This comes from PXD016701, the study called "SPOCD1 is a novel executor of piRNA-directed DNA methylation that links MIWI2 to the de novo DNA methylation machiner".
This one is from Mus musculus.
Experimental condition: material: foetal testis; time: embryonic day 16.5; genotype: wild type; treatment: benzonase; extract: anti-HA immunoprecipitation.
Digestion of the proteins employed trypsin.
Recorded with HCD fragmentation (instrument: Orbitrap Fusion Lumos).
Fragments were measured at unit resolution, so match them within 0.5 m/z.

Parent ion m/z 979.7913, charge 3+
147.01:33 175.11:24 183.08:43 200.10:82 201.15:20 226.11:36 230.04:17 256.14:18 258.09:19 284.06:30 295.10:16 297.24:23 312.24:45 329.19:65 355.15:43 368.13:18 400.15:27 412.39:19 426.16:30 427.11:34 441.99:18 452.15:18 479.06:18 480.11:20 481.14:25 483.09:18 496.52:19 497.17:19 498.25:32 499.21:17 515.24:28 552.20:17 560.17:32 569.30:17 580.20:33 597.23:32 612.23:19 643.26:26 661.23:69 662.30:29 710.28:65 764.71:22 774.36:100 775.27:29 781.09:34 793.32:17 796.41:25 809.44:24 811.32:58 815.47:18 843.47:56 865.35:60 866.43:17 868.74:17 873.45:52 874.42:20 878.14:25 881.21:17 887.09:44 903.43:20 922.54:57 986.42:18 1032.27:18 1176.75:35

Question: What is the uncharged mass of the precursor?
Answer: Taking the proton mass 1.00728 off the m/z and then multiplying by 3 gives 2936.352 Da.

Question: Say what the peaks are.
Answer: y1 175.11; y2 312.24; y4 560.17; y5 661.23; y6 774.36; y7 873.45; y8 986.42; y15^2 843.47; y16^2 887.09; y17^2 922.54; y22^2 1176.75; b2 200.10; b3 329.19; b4 400.15; b5 515.24; b7 643.26; b9 811.32; b17^2 796.41; y2-NH3 295.10; b2-NH3 183.08; b5-H2O 497.17; b6-NH3 569.30; b9-H2O 793.32; y5 M+1 662.30; y6 M+1 775.27; y7 M+1 874.42

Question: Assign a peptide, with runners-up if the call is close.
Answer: AQEADAGPAPWASGPNAAC[Carbamidomethyl]ELVLTTM[Oxidation]HR - 99%

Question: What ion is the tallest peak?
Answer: It is y6 at m/z 774.36: the last 6 residues (LTTMHR), charge 1+.

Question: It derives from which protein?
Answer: Rab11 family-interacting protein 5 (Rab11fip5, Q8R361), residues 88 to 115.

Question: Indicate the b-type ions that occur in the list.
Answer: b2, b3, b4, b5, b7, b9 and b17.